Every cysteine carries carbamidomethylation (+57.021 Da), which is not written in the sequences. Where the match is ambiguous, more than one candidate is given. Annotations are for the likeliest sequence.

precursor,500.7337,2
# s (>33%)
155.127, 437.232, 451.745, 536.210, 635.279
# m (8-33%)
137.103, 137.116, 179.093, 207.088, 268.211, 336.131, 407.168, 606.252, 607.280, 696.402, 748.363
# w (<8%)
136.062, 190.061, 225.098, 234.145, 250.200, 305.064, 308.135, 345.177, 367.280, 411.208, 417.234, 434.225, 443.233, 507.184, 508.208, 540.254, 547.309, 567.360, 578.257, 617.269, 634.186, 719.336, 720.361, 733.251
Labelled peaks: 155.127 = y1+ +K(+8.01) | 268.211 = y2+ +L | 367.280 = y3+ +V | 567.360 = y5+ +AE | 696.402 = y6+ +E | 417.234 = y7++ +H | 305.064 = b2+ +S(+79.97)H | 634.186 = b5+ +EAE | 733.251 = b6+ +V | 137.116 = y1-H2O+ | 250.200 = y2-H2O+ | 207.088 = b2-H3PO4+ | 336.131 = b3-H3PO4+ | 407.168 = b4-H3PO4+ | 536.210 = b5-H3PO4+ | 635.279 = b6-H3PO4+ | 748.363 = b7-H3PO4+ | 451.745 = prec-H3PO4++
Possible identities:
  S(+79.97)HEAEVLK(+8.01) (prob. 99%)
PTMs: phosphorylation on S1 and a heavy SILAC label on K8
Elemental formula: C33[13C]6H66N9[15N]2O17P
Calculated monoisotopic mass: 999.4518 Da
Bonds covered: 6 of 7
Source protein: Stathmin (STMN1, P16949)
Position in protein: 63-70
Taxon: Homo sapiens

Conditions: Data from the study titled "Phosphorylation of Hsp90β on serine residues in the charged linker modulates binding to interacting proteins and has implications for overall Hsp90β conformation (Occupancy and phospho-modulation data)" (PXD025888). The material is from Homo sapiens. Mass spectrometer: Orbitrap Fusion.